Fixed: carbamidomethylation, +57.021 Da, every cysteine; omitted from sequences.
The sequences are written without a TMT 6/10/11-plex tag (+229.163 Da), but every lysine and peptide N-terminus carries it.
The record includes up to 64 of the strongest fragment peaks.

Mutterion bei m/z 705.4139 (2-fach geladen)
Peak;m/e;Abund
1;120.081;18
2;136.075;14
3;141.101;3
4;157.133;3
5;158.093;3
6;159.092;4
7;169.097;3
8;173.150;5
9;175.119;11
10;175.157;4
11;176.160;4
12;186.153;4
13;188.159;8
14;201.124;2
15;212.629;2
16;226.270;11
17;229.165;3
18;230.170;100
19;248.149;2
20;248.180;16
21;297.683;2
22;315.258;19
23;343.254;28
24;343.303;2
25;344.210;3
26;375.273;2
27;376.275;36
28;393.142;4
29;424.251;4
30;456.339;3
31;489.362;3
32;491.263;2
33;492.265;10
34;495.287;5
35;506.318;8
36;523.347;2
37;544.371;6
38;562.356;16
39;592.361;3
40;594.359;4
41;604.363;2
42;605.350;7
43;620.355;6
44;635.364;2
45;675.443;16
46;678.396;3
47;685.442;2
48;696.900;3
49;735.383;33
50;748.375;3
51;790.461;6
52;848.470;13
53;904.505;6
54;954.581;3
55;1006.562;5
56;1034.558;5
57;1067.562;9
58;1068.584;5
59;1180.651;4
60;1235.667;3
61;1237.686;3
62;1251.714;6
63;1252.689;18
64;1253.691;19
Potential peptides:
1. LYNDLWK	firm
Error: +0.9 ppm
Explained intensity: 58%
Bond coverage: 6 of 6
From protein: Conserved oligomeric Golgi complex subunit 5 (COG5, Q9UP83)
Protein's organism: Homo sapiens
Precursor neutral mass: 1408.813 Da
Order not fixed by the main ion series: none
Peaks accounted for: 136.075: imm. Y | 159.092: imm. W | 230.170: cleaved tag | 315.258: a1 | 343.254: b1 | 376.275: y1 | 393.142: int(YND) | 506.318: b2 | 562.356: y2 | 592.361: a3 | 620.355: b3 | 675.443: y3 | 696.900: precursor-NH3(2+) | 735.383: b4 | 790.461: y4 | 848.470: b5 | 904.505: y5 | 1034.558: b6 | 1067.562: y6

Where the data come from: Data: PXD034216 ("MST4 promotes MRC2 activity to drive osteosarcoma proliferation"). The material is from Homo sapiens. The digestion used trypsin. Spectra were acquired by HCD fragmentation; the instrument was Orbitrap Fusion.